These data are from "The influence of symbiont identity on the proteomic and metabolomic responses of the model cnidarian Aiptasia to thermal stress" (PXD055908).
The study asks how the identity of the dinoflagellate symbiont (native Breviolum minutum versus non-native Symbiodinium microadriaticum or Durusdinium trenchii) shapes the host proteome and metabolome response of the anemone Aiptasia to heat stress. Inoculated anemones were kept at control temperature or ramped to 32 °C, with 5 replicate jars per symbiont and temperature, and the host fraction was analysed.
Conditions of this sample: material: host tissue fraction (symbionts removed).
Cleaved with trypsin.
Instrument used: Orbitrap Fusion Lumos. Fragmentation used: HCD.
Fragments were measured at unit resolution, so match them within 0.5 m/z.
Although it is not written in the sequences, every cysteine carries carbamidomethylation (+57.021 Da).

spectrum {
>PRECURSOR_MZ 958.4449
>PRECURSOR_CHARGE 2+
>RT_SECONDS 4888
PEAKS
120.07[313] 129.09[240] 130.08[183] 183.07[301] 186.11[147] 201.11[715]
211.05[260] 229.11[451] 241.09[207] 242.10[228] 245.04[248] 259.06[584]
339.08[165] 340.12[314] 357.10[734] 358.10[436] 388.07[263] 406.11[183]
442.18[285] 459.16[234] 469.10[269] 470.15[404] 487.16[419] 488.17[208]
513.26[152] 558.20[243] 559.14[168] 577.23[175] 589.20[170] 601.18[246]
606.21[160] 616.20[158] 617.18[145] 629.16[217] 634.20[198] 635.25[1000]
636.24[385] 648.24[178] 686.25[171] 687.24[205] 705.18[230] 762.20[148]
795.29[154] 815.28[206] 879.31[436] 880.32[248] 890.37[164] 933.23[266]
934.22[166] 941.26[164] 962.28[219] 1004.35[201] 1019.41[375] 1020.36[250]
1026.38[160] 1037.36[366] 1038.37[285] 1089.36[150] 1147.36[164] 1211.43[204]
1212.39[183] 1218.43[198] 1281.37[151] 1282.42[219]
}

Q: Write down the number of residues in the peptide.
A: Length: 17 residues.

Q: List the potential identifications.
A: EVEEFAGKFPM[Oxidation]PGSDIF [0.99]

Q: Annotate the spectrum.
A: [(635.25, "y6"), (201.11, "a2"), (229.11, "b2"), (879.31, "y8"), (487.16, "b4"), (636.24, "y6 isotope"), (1019.41, "b9-H2O"), (1037.36, "b9"), (340.12, "b3-H2O"), (120.07, "F immonium"), (1038.37, "b9 isotope"), (469.10, "b4-H2O"), (211.05, "b2-H2O"), (1020.36, "b9-H2O isotope"), (880.32, "y8 isotope"), (459.16, "a4"), (705.18, "b6"), (1282.42, "y12"), (687.24, "b6-H2O"), (1211.43, "y11"), (634.20, "b5"), (1212.39, "y11 isotope"), (890.37, "b8"), (606.21, "a5 or y11++"), (1026.38, "y9"), (616.20, "b5-H2O"), (762.20, "b7")]

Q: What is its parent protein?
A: Serine hydroxymethyltransferase (A0A913XLG8), residues 456 to 472.

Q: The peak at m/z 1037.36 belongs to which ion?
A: Identity of m/z 1037.36: b9 - the first 9 residues (EVEEFAGKF), charge 1+.

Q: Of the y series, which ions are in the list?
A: y6, y8, y9, y11 and y12.

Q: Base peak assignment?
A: The signal at m/z 635.25 corresponds to y6, namely the last 6 residues (PGSDIF), charge 1+.